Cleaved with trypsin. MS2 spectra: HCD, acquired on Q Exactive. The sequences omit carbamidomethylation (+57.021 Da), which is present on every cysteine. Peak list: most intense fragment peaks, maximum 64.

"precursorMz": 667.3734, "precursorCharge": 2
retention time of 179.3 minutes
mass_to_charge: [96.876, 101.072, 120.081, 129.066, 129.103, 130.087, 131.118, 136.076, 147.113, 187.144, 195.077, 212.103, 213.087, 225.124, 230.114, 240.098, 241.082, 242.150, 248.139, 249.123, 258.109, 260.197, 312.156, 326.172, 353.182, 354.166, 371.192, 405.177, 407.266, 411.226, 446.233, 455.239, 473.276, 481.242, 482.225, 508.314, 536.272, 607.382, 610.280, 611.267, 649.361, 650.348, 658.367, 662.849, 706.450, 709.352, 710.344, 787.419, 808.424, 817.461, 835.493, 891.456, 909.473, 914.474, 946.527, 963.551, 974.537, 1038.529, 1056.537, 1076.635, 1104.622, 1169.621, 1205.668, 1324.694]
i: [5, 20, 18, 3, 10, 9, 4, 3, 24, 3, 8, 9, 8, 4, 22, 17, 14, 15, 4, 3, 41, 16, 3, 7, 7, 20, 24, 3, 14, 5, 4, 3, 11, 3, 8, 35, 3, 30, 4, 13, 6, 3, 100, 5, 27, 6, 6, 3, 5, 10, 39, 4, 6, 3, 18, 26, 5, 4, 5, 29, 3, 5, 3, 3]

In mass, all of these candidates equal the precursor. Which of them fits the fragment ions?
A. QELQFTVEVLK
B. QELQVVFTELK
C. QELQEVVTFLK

Answer: C
The matched b and y ions number 8 for A, 8 for B and 12 for C.

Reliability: 99%
Ion assignments:
m/z 101.072: a1
m/z 120.081: imm(F)
m/z 129.103: y1-H2O
m/z 130.087: y1-NH3
m/z 147.113: y1
m/z 230.114: a2
m/z 240.098: b2-H2O
m/z 241.082: b2-NH3
m/z 242.150: internal LQ
m/z 249.123: internal TF
m/z 258.109: b2
m/z 260.197: y2
m/z 353.182: b3-H2O
m/z 354.166: b3-NH3
m/z 371.192: b3
m/z 407.266: y3
m/z 473.276: y8-H2O++
m/z 481.242: b4-H2O
m/z 482.225: b4-NH3
m/z 508.314: y4
m/z 607.382: y5
m/z 610.280: b5-H2O
m/z 611.267: b5-NH3
m/z 658.367: precursor-H2O++
m/z 706.450: y6
m/z 709.352: b6-H2O
m/z 808.424: b7-H2O
m/z 835.493: y7
m/z 909.473: b8-H2O
m/z 946.527: y8-NH3
m/z 963.551: y8
m/z 1056.537: b9-H2O
m/z 1076.635: y9
m/z 1169.621: b10-H2O
m/z 1205.668: y10